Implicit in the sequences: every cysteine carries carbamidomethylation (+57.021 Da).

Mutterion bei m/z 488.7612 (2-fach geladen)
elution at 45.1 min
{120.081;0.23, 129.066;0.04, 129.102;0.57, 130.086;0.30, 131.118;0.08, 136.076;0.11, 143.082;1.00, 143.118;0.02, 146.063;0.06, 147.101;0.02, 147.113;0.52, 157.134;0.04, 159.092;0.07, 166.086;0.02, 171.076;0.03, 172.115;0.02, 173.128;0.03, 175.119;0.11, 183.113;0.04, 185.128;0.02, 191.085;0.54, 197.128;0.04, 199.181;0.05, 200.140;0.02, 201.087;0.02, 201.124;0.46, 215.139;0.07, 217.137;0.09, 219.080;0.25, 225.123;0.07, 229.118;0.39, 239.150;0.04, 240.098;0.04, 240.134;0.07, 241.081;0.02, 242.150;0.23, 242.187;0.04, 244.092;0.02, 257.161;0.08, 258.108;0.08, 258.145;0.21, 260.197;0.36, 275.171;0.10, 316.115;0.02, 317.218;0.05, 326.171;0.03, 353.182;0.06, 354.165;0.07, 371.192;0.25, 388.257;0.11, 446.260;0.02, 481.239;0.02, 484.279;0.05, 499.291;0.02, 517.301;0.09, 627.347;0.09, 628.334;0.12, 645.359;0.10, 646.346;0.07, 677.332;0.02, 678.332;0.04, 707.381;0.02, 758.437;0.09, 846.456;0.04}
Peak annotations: y1 = 147.113; y2 = 275.171; y3 = 388.257; y4 = 517.301; y5 = 645.359; y6 = 758.437; b2 = 219.080; y1-H2O = 129.102; y1-NH3 = 130.086; y2-H2O = 257.161; y2-NH3 = 258.145; y4-H2O = 499.291; y5-H2O = 627.347; y5-NH3 = 628.334; a2 = 191.085; IQE-H2O internal = 353.182; IQE internal = 371.192; IQEL internal = 484.279
Matches:
  SMIQELQK, near certain
Error: +2.0 ppm
Matched intensity: 44%
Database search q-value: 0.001
Species: Treponema denticola

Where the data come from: Species: Treponema denticola ATCC 35405. Conditions of this sample: strain: ATCC 35405. The digestion used trypsin. Spectra from Q Exactive, fragmentation method HCD.